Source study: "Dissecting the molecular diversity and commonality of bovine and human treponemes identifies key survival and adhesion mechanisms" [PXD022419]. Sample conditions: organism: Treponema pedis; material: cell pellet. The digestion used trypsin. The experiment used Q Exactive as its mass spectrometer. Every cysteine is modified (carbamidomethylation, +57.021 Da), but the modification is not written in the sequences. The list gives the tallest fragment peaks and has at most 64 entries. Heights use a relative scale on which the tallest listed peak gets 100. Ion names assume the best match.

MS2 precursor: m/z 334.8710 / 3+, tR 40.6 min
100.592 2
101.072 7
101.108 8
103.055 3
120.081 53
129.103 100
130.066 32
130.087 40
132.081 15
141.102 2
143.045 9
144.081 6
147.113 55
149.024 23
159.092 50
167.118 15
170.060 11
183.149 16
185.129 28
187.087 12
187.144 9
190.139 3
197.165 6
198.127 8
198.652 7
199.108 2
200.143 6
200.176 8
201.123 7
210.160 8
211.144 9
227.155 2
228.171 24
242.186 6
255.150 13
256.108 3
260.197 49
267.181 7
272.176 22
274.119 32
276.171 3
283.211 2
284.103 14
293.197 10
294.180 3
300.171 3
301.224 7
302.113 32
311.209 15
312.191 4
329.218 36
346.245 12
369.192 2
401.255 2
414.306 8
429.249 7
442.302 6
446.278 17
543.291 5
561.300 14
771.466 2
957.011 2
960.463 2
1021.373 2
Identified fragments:
m/z 101.108: a1
m/z 129.103: y1-H2O
m/z 130.087: y1-NH3
m/z 147.113: y1
m/z 159.092: imm W
m/z 200.176: a2
m/z 210.160: b2-H2O
m/z 211.144: b2-NH3
m/z 228.171: b2
m/z 242.186: y2-H2O
m/z 260.197: y2
m/z 301.224: a3
m/z 311.209: b3-H2O
m/z 312.191: b3-NH3
m/z 329.218: b3
m/z 414.306: a4
m/z 429.249: y3-NH3
m/z 442.302: b4
m/z 446.278: y3
m/z 543.291: y4-H2O
m/z 561.300: y4
Peptide call: KVTIDWLK [0.99]
Molecular formula: C48H79N11O12
Calculated mass: 1001.5910 Da
Precursor error: +0.2 ppm
Share of listed intensity explained: 51%
Backbone bonds with an ion: 6 of 7
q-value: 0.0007
Source protein: 8-amino-7-ketopelargonate synthase (TPE_1885, S6A8S9)
Protein positions: 250-257
Precursor neutral mass: 1001.591 Da
Residues whose order the peaks leave open: K1-V2